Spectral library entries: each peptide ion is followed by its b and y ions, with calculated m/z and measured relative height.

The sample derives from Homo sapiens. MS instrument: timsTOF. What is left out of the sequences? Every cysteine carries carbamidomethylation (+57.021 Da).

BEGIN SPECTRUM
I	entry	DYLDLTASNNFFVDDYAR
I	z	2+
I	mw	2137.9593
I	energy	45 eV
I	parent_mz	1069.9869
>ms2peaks
mass=392.182;height=999 b3|mass=409.219;height=400 y3|mass=507.209;height=357 b4|
mass=620.293;height=471 b5|mass=639.273;height=464 y5|mass=721.340;height=328 b6|
mass=738.342;height=264 y6|mass=792.377;height=471 b7|mass=879.409;height=314 b8|
mass=885.410;height=228 y7|mass=1032.479;height=849 y8|mass=1107.495;height=328 b10|
mass=1146.521;height=457 y9|mass=1260.564;height=193 y10|mass=1347.596;height=314 y11|
mass=1418.634;height=264 y12
END SPECTRUM

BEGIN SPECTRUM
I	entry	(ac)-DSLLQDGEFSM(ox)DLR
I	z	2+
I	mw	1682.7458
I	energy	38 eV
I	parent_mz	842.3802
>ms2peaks
mass=245.077;height=737 b2|mass=288.203;height=885 y2|mass=358.161;height=663 b3|
mass=403.230;height=475 y3|mass=471.245;height=465 b4|mass=550.265;height=470 y4|
mass=599.304;height=208 b5|mass=637.297;height=865 y5|mass=714.330;height=430 b6|
mass=771.352;height=183 b7|mass=784.366;height=267 y6|mass=900.395;height=208 b8|
mass=913.408;height=168 y7|mass=970.430;height=341 y8|mass=1047.463;height=336 b9|
mass=1085.457;height=999 y9|mass=1134.495;height=193 b10|mass=1213.515;height=475 y10|
mass=1326.599;height=292 y11
END SPECTRUM

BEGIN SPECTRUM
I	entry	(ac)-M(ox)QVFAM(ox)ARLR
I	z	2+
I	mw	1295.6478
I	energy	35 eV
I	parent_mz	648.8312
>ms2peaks
mass=288.203;height=663 y2|mass=417.180;height=796 b3|mass=515.341;height=274 y4|
mass=662.377;height=513 y5|mass=733.414;height=999 y6|mass=782.321;height=707 b6|
mass=1009.459;height=716 b8|mass=1122.543;height=681 b9
END SPECTRUM

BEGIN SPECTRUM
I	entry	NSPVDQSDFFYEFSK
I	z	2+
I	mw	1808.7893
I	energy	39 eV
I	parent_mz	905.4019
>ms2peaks
mass=299.135;height=378 b3|mass=381.213;height=378 y3|mass=398.203;height=724 b4|
mass=510.256;height=456 y4|mass=513.230;height=661 b5|mass=641.289;height=637 b6|
mass=673.319;height=322 y5|mass=728.321;height=543 b7|mass=820.388;height=378 y6|
mass=843.348;height=511 b8|mass=967.456;height=275 y7|mass=990.416;height=275 b9|
mass=1082.483;height=669 y8|mass=1137.485;height=708 b10|mass=1169.515;height=488 y9|
mass=1297.573;height=999 y10|mass=1412.600;height=448 y11|mass=1576.659;height=330 b13|
mass=1608.722;height=268 y13
END SPECTRUM

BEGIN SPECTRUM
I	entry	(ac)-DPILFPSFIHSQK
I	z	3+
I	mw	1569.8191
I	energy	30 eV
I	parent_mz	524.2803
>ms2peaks
mass=306.677;height=868 y5²⁺|mass=362.203;height=699 y3|mass=472.253;height=999 y8²⁺|
mass=499.262;height=653 y4|mass=545.788;height=196 y9²⁺|mass=602.330;height=398 y10²⁺|
mass=612.346;height=908 y5|mass=628.334;height=685 b5|mass=658.872;height=490 y11²⁺|
mass=725.387;height=438 b6|mass=759.415;height=353 y6|mass=846.447;height=588 y7|
mass=943.500;height=783 y8|mass=1072.571;height=405 b9|mass=1090.568;height=379 y9
END SPECTRUM

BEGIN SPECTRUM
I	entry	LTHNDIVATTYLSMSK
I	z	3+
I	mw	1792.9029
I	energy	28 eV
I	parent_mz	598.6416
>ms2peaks
mass=347.680;height=999 b6²⁺|mass=452.217;height=471 y4|mass=466.241;height=337 b4|
mass=565.301;height=477 y5|mass=581.268;height=892 b5|mass=694.352;height=903 b6|
mass=728.365;height=314 y6|mass=793.420;height=701 b7|mass=829.412;height=393 y7|
mass=840.917;height=432 y15²⁺|mass=864.457;height=348 b8|mass=930.460;height=387 y8|
mass=1001.497;height=376 y9
END SPECTRUM